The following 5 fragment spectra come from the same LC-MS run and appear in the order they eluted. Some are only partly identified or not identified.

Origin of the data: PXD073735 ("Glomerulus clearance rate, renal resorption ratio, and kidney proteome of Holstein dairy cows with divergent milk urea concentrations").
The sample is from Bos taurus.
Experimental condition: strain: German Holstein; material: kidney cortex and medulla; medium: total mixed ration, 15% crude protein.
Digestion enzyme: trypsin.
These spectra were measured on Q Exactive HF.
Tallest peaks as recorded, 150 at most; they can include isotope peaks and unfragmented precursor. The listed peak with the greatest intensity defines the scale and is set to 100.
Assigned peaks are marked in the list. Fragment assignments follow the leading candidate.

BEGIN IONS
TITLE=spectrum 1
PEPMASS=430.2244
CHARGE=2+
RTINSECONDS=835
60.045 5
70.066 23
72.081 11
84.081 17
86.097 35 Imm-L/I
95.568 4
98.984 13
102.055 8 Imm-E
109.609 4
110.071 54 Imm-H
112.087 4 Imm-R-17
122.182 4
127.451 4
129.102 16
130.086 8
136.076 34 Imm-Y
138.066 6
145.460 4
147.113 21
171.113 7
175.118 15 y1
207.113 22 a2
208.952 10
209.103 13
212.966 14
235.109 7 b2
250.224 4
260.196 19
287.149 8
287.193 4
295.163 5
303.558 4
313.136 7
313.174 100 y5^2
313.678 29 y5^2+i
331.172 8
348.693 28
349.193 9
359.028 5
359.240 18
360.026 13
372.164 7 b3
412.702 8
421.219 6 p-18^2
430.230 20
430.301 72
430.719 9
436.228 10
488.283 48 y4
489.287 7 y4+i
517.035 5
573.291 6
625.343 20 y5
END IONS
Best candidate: AYHLEAR, weak

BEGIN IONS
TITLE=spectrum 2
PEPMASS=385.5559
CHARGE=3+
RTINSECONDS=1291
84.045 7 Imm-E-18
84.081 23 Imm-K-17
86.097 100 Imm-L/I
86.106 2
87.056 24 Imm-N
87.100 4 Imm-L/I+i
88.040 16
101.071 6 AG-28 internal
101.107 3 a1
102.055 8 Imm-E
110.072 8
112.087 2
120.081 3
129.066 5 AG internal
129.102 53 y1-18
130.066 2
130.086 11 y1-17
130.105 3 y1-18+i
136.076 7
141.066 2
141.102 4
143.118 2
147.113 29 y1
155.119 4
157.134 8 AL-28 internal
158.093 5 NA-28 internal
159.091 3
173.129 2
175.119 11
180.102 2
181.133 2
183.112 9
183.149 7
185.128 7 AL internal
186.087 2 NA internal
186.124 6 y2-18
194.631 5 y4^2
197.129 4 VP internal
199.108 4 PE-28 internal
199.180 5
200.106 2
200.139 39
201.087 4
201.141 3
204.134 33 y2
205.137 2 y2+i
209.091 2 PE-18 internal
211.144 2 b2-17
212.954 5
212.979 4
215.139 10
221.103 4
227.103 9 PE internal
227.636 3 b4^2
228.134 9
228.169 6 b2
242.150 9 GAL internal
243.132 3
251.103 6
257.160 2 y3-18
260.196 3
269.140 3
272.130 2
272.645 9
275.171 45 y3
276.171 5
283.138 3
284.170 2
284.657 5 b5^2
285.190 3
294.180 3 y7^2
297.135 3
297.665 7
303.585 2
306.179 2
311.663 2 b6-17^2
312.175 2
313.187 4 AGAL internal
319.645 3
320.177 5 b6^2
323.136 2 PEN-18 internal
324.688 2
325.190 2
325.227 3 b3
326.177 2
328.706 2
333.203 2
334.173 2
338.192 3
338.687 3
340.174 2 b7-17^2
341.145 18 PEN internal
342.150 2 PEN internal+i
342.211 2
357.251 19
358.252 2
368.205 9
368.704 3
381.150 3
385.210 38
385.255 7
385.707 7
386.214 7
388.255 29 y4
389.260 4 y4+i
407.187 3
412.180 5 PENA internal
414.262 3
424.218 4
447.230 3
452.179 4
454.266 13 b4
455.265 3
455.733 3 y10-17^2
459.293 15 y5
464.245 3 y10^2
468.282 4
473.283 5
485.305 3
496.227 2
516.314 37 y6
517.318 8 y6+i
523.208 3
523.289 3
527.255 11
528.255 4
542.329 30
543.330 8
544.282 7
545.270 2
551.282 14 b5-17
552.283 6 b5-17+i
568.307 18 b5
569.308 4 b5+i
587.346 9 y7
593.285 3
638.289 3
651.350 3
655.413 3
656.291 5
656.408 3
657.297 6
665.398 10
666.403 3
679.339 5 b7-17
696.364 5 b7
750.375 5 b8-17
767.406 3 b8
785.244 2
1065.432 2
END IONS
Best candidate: KVPENAGALAGK, very strong
Calculated monoisotopic mass: 1153.6455 Da
Apparently also in the isolation window: NLGQPIK (2+), giving b2 228.134, y2 260.196, y3 357.251, y4 485.305, y5 542.329, y6 655.413

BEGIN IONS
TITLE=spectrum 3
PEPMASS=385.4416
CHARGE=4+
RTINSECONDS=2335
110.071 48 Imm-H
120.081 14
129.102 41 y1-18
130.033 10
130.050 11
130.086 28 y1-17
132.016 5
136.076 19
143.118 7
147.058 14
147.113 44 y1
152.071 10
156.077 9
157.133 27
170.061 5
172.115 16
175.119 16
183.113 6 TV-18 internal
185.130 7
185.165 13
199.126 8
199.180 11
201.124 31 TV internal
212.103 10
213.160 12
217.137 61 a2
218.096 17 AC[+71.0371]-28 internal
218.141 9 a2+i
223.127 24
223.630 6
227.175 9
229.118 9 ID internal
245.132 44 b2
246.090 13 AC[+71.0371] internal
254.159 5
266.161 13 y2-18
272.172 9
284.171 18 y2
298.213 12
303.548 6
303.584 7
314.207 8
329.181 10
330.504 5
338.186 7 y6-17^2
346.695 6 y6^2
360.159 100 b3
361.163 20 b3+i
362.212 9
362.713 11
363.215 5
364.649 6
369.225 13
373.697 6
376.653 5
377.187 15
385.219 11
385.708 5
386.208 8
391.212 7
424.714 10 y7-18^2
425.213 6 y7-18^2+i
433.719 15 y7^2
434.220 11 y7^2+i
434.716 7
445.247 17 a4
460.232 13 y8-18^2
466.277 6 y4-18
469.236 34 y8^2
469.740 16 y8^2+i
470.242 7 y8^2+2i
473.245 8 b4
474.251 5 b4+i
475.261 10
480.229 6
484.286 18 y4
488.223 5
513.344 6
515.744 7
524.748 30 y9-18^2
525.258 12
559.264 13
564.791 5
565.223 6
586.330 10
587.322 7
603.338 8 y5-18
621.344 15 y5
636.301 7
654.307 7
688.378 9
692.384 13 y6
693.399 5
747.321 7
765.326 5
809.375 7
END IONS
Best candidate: MIDIEAC[+71.0371]AHTVHK, very strong
Calculated monoisotopic mass: 1537.7381 Da

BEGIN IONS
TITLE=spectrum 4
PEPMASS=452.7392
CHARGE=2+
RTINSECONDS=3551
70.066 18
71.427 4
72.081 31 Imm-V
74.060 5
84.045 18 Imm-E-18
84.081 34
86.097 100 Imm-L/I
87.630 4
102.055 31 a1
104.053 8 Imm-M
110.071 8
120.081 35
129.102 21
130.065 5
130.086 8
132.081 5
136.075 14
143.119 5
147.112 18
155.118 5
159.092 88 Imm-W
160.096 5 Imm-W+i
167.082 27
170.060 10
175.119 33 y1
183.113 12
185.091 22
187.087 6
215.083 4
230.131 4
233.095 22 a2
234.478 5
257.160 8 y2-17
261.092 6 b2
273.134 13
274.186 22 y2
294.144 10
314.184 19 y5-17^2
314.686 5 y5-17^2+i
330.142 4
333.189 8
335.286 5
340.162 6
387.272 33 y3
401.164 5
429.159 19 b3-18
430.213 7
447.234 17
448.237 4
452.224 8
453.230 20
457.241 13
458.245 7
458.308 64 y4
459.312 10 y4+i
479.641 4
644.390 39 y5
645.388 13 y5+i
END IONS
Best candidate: EMWALVR, very strong
Calculated monoisotopic mass: 903.4637 Da

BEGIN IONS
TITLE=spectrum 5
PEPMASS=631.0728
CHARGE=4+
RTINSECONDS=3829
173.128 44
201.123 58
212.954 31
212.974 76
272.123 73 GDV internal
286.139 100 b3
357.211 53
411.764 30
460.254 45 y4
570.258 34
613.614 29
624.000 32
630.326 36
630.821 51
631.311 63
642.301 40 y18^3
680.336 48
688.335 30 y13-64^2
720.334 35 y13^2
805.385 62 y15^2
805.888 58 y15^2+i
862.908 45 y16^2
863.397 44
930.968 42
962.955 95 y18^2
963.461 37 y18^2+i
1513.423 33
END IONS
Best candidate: IGDVVLSIDGISAHGM[+15.9949]THLEAQNK, strong
Calculated monoisotopic mass: 2520.2642 Da